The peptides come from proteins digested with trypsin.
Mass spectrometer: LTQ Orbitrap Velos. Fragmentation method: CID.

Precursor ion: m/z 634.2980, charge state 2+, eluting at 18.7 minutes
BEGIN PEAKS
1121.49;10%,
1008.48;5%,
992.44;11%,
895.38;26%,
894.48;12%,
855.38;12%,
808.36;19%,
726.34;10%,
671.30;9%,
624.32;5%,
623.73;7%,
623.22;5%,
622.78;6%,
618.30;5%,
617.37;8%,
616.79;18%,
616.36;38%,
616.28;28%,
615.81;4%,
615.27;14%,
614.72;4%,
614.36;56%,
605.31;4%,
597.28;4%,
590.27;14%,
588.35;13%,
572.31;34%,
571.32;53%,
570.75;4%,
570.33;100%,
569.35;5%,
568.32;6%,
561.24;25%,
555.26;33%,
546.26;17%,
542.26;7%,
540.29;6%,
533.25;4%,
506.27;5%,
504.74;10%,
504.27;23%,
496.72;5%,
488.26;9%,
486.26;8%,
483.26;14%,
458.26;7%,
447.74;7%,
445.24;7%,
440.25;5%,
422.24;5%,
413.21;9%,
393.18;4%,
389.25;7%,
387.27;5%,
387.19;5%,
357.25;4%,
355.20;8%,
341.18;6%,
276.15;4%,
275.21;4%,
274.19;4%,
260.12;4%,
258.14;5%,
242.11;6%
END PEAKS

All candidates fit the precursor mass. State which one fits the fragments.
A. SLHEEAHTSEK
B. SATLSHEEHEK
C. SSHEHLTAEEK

SATLSHEEHEK, choice B. The b and y ions that match come to 5 for A, 16 for B and 5 for C.

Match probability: 0.99
Interpreted peaks: {"276.15": "y2", "413.21": "y3", "542.26": "y4", "671.30": "y5", "808.36": "y6", "895.38": "y7", "1008.48": "y8", "504.74": "y8++", "555.26": "y9++", "260.12": "b3", "726.34": "b7", "855.38": "b8", "992.44": "b9", "496.72": "b9++", "1121.49": "b10", "561.24": "b10++", "258.14": "y2-H2O", "546.26": "y9-H2O++", "242.11": "b3-H2O", "355.20": "b4-H2O"}